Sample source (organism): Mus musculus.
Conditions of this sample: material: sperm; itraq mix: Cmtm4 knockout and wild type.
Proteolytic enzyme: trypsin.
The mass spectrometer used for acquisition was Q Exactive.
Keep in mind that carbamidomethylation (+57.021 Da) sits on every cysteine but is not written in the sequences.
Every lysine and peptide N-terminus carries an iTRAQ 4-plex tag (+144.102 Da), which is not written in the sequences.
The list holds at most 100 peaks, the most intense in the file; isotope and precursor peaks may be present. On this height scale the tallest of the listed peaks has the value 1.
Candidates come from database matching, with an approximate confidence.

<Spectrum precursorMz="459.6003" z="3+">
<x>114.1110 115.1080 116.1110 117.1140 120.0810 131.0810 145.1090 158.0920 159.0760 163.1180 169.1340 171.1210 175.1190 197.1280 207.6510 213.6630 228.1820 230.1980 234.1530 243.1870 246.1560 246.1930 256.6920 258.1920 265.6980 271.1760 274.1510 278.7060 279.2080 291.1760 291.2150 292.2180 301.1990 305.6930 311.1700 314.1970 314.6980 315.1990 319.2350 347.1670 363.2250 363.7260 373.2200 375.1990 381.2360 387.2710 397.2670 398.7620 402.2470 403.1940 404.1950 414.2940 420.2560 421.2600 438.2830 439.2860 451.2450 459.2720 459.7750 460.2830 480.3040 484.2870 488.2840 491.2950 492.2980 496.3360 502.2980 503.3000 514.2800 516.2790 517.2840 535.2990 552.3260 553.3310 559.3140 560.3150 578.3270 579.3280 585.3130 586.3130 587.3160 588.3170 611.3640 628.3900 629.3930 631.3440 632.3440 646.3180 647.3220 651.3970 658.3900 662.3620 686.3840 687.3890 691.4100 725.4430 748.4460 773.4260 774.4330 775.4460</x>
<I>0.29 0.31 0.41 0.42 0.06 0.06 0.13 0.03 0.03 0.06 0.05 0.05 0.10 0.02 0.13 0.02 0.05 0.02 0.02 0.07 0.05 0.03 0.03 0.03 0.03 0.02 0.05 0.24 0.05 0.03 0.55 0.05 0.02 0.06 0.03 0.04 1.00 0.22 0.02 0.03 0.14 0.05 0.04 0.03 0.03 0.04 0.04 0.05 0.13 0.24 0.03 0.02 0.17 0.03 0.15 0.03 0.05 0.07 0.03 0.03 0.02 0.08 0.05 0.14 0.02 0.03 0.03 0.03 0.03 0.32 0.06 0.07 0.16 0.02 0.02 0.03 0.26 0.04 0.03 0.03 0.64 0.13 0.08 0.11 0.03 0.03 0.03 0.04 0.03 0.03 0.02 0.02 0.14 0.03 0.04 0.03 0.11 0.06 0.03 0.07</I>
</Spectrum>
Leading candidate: EEIAVLSAEK [very strong, 99%]
Modified residues: only the fixed ones | Monoisotopic mass: 1375.7802 Da | Precursor error: -0.8 ppm | Explained intensity: 52% | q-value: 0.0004 | Observed mass: 1375.779 Da
Peak labels:
114.1110,tag reporter
115.1080,tag reporter
116.1110,tag reporter
117.1140,tag reporter
145.1090,whole tag
246.1560,a1
274.1510,b1
291.2150,y1
292.2180,y1 M+1
375.1990,a2
402.2470,y2-H2O
403.1940,b2
404.1950,b2 M+1
420.2560,y2
421.2600,y2 M+1
488.2840,a3
491.2950,y3
492.2980,y3 M+1
516.2790,b3
517.2840,b3 M+1
552.3260,y9++
560.3150,y4-H2O
578.3270,y4
579.3280,y4 M+1
587.3160,b4
588.3170,b4 M+1
658.3900,a5
686.3840,b5
687.3890,b5 M+1
691.4100,y5